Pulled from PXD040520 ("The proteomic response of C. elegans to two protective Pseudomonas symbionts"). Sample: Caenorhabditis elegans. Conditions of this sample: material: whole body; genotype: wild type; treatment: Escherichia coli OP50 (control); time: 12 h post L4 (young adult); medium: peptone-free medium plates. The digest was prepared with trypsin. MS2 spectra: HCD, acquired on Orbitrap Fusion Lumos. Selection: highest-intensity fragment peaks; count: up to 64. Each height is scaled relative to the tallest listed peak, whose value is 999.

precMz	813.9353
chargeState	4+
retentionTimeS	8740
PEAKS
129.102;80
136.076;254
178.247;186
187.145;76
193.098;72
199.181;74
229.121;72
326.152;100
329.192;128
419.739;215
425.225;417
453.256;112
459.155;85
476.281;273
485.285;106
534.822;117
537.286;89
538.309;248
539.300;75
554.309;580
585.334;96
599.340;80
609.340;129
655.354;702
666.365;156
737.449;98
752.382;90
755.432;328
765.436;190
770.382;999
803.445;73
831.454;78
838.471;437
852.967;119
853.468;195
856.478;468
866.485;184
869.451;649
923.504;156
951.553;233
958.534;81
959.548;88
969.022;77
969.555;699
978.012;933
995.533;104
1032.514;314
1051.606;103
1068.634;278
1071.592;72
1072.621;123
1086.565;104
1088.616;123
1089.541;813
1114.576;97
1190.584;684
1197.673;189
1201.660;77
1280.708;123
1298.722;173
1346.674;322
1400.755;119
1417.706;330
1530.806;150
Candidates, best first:
- KEVVEAVTIVETPPMVIAGVTGYVDTPQGPR: 0.99
Modifications: none; Precursor error: +0.3 ppm; Bond coverage: 18 of 30; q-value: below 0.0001; Protein match: Large ribosomal subunit protein uL3 (rpl-3, P50880); Protein's organism: Caenorhabditis elegans
Fragment matches:
- y3 +GPR, 329.192
- y5 +PQ, 554.309
- y6 +T, 655.354
- y7 +D, 770.382
- y8 +V, 869.451
- y9 +Y, 1032.514
- y10 +G, 1089.541
- y11 +T, 1190.584
- y13 +GV, 1346.674
- y14 +A, 1417.706
- y15 +I, 1530.806
- y19++, 978.012
- b5, 585.334
- b7 +AV, 755.432
- b8 +T, 856.478
- b9 +I, 969.555
- b9++, 485.285
- b10 +V, 1068.634
- b10++, 534.822
- b11 +E, 1197.673
- b11++, 599.340
- b12 +T, 1298.722
- y5-NH3, 537.286
- y7-H2O, 752.382
- b8-H2O, 838.471
- b8-H2O++, 419.739
- b9-H2O, 951.553
- b9-H2O++, 476.281
- b10-NH3, 1051.606
- b12-H2O, 1280.708
- b15-H2O++, 803.445
- b16-H2O++, 852.967
- b16-NH3++, 853.468
- int. EV, 229.121
- int. PPM, 326.152
- int. PPMV, 425.225
- int. PPMVI, 538.309
- Y immonium, 136.076